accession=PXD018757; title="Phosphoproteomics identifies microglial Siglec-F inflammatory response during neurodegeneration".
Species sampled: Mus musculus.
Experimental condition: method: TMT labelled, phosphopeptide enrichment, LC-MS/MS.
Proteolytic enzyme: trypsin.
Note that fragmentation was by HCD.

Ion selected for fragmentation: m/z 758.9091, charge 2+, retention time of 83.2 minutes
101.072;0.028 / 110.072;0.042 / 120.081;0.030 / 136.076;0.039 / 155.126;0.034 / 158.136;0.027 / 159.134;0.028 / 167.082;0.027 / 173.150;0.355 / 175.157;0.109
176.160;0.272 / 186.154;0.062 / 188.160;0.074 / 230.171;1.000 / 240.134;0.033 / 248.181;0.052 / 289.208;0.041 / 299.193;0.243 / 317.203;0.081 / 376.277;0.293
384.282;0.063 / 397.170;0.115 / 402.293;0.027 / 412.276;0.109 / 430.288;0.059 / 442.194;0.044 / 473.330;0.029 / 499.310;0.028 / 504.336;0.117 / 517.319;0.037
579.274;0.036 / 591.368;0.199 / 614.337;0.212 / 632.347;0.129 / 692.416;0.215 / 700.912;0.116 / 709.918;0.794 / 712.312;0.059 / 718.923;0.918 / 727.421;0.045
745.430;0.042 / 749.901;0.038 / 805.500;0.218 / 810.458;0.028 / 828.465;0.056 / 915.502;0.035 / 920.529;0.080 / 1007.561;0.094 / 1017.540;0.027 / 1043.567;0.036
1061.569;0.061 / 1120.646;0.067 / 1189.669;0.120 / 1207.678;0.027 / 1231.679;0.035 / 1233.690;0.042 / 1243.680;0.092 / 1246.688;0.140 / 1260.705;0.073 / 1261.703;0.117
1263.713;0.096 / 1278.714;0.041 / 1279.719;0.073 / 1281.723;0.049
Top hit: (+229.16)-S(+79.97)LSDLTSQK(+229.16)
Confidence: 99%
Modified residues: a TMT 6/10/11-plex tag on the N-terminus, phosphorylation on S1 and a TMT 6/10/11-plex tag on K9 | Chemical formula: C56[13C]8H112N13[15N]2O24P | Intensity explained: 49% | Bonds covered: 8 of 8 | Precursor neutral mass: 1515.804 Da
Matched peaks: 230.171 [whole tag] | 709.918 [precursor-H3PO4(2+)] | 376.277 [y1] | 805.500 [y5] | 692.416 [y4] | 614.337 [b4-H3PO4] | 591.368 [y3] | 504.336 [y2] | 397.170 [b1] | 412.276 [b2-H3PO4] | 1007.561 [y7] | 920.529 [y6] | 1120.646 [y8] | 712.312 [b4] | 828.465 [b6-H3PO4] | 727.421 [b5-H3PO4] | 749.901 [precursor-H2O(2+)] | 1043.567 [b8-H3PO4] | 579.274 [b3-H2O] | 915.502 [b7-H3PO4] | 101.072 [imm Q] | 499.310 [b3-H3PO4]